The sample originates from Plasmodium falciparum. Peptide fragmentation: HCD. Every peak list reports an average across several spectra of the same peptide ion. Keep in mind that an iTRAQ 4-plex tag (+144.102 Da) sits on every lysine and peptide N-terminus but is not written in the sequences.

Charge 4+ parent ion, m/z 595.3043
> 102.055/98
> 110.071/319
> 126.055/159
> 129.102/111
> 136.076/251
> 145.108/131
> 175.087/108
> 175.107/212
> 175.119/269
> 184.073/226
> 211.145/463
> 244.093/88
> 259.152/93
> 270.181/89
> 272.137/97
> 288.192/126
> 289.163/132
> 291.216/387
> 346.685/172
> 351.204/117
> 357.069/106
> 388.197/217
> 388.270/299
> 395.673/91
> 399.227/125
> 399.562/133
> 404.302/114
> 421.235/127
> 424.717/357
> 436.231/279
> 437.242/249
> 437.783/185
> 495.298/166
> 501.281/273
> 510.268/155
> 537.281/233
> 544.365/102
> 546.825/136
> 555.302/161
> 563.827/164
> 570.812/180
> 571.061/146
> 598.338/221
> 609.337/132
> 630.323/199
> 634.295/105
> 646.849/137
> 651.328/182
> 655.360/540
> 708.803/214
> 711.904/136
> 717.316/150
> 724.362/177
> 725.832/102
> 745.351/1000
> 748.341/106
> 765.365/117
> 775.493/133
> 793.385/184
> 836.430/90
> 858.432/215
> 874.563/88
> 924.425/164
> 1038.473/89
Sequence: NELEDIINS(ph)HDVTLNKR, very high
Molecular formula: C92[13C]6H165N28[15N]2O36P | Cleavages seen: 11 of 16 | Order not fixed by the main ion series: I7-S9, T13-K16
Fragment ions:
y1	175.119
y5	775.493
y6	874.563
y6^2	437.783
y7^2	495.298
y8^2	563.827
b1	259.152
b2	388.197
b3	501.281
b4	630.323
b5	745.351
b6	858.432
y9-H3PO4^2	598.338
y10-H3PO4^2	655.360
y11-H3PO4^2	711.904
p-H3PO4^4	570.812
imm E	102.055
imm H	110.071
intact tag	145.108
p-H3PO4^4 iso1	571.061